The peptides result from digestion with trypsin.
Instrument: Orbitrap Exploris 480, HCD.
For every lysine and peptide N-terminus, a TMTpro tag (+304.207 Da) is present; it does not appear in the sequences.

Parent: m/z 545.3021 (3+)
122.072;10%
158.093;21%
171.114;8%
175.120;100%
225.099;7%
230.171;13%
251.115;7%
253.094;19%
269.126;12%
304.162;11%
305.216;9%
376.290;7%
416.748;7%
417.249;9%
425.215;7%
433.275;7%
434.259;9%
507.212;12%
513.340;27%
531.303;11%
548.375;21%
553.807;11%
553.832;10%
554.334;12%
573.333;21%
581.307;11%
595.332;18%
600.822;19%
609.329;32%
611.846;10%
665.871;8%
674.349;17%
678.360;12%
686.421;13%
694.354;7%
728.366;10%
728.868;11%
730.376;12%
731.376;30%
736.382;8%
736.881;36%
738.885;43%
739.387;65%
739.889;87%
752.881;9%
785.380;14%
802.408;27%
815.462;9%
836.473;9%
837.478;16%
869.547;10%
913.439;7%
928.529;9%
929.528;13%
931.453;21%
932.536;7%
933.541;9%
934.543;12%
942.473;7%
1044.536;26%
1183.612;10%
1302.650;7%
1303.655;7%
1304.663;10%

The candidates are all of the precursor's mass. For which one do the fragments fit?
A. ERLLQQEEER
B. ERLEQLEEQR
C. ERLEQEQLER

Answer C: ERLEQEQLER. Totals of matched b and y ions: 8 for A, 9 for B and 12 for C.

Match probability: 0.99
Interpreted peaks: 158.093: y1-NH3; 175.120: y1; 304.162: y2; 305.216: tag ion; 416.748: b4++; 417.249: y3; 434.259: b1; 573.333: b2-NH3; 600.822: y9++; 609.329: b7++; 665.871: b8++; 674.349: y5; 686.421: b3-NH3; 785.380: y6-NH3; 802.408: y6; 815.462: b4-NH3; 913.439: y7-H2O; 931.453: y7; 1044.536: y8; 1183.612: y9-NH3